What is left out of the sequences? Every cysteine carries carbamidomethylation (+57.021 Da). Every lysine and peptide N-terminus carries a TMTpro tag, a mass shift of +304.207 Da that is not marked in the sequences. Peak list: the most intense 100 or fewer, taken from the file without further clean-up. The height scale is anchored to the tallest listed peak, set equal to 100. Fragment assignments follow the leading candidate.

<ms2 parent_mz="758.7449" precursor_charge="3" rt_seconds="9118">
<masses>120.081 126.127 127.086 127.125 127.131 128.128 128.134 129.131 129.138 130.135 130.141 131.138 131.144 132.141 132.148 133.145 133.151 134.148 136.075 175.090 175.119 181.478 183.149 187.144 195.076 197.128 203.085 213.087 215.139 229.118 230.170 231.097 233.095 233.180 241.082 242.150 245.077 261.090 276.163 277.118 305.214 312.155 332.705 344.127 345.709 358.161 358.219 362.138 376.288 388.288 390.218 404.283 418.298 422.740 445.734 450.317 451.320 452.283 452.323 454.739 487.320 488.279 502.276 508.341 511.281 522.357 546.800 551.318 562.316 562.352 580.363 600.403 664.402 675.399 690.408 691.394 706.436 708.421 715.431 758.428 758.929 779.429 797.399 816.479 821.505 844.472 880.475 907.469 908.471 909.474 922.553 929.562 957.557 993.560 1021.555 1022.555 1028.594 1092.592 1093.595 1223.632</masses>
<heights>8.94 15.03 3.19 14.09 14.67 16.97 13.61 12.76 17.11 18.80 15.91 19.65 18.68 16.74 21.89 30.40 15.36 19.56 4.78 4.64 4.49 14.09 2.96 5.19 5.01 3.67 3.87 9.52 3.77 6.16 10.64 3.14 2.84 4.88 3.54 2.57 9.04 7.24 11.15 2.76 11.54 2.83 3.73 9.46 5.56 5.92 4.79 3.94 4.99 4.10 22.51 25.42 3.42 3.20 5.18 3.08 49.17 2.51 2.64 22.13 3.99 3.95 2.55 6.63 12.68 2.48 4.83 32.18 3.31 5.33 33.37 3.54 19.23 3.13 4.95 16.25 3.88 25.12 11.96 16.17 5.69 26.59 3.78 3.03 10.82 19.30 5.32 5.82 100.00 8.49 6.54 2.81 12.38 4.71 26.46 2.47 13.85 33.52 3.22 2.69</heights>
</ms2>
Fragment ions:
451.320  y1 +K
580.363  y2 +E
708.421  y3 +Q
821.505  y4 +L
922.553  y5 +T
404.283  b1 +V
551.318  b2 +M(+15.99)
664.402  b3 +L
779.429  b4 +D
908.471  b5 +E
1021.555  b6 +L
1092.592  b7 +A
1223.632  b8 +M
562.352  y2-H2O
690.408  y3-H2O
691.394  y3-NH3
345.709  y3-H2O(2+)
797.399  y11-NH3(2+)
487.320  b2-CH4SO
600.403  b3-CH4SO
715.431  b4-CH4SO
844.472  b5-CH4SO
957.557  b6-CH4SO
1028.594  b7-CH4SO
376.288  a1
880.475  a5
993.560  a6
175.090  int AM-CO
187.144  int TL-CO
197.128  int TL-H2O
203.085  int AM
213.087  int ET-H2O
215.139  int TL
229.118  int LD
231.097  int ET
233.095  int ME-CO
242.150  int LQ
245.077  int DE
261.090  int ME
344.127  int MET-H2O
358.161  int LDE
362.138  int MET
305.214  tag ion
126.127  reporter ion
127.125  reporter ion
127.131  reporter ion
128.128  reporter ion
128.134  reporter ion
129.131  reporter ion
129.138  reporter ion
130.135  reporter ion
130.141  reporter ion
131.138  reporter ion
131.144  reporter ion
132.141  reporter ion
132.148  reporter ion
133.145  reporter ion
133.151  reporter ion
134.148  reporter ion
452.323  y1 13C
909.474  b5 13C
1022.555  b6 13C
1093.595  b7 13C
Candidates: {"VM(+15.99)LDELAMETLQEK": "99%"}
Molecular formula: C86[13C]14H170N18[15N]4O32S2
Calculated monoisotopic mass: 2273.2144 Da
Bonds covered: 13 of 13
Neutral mass: 2273.213 Da
Order not fixed by the main ion series: none

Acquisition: Organisms in this study: Homo sapiens and Mus musculus. Experimental condition: run type: fraction series; material: hippocampus; tmt channels: wild type and Crbn knockout mice (4 each); fraction: 7. Proteolytic enzyme: trypsin. Fragmentation by HCD; spectra measured on Orbitrap Eclipse.